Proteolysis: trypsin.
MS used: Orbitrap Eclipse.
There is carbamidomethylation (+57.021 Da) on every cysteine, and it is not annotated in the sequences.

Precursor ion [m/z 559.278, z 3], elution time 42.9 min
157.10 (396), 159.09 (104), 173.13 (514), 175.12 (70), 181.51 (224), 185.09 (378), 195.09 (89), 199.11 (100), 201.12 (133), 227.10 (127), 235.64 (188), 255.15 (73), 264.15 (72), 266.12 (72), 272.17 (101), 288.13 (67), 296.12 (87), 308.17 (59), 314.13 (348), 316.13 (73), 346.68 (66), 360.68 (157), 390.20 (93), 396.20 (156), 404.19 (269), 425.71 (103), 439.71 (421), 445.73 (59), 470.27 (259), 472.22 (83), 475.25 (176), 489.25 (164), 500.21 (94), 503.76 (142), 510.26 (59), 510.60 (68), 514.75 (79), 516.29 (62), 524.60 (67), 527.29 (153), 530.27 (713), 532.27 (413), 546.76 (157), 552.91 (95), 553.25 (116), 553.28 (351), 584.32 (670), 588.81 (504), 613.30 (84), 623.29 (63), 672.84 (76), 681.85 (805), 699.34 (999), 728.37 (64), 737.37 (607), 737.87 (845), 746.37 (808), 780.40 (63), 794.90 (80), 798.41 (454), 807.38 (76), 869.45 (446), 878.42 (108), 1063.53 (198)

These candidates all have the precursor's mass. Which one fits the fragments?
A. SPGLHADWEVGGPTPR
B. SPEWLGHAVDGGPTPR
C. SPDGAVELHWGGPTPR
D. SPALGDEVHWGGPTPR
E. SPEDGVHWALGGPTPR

B: SPEWLGHAVDGGPTPR.

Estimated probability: 0.99
Peak assignments: y7 = 699.34; y14^2 = 746.37; y13^2 = 681.85; y15^3 = 530.27; y6 = 584.32; y12^2 = 588.81; y8 = 798.41; y9 = 869.45; b8^2 = 439.71; y11^2 = 532.27; a2 = 157.10; b2 = 185.09; prec-H2O^3 = 553.28; b3 = 314.13; b7^2 = 404.19; y4 = 470.27; y11 = 1063.53; y4^2 = 235.64; b9^2 = 489.25; b10^2 = 546.76; y5 = 527.29; y10^2 = 503.76; int(PE) = 227.10; b8 = 878.42; imm(W) = 159.09; y2 = 272.17; int(PT) = 199.11; b4 = 500.21; int(GH) = 195.09; b3-H2O = 296.12; b5 = 613.30; a4 = 472.22; y15^2 = 794.90; y13-H2O^2 = 672.84; b7 = 807.38; int(EW) = 316.13; y2-NH3 = 255.15; int(GHA) = 266.12; y5^2 = 264.15; y1 = 175.12; int(EW-CO) = 288.13; y8-H2O = 780.40; int(LGH) = 308.17; y5-NH3 = 510.26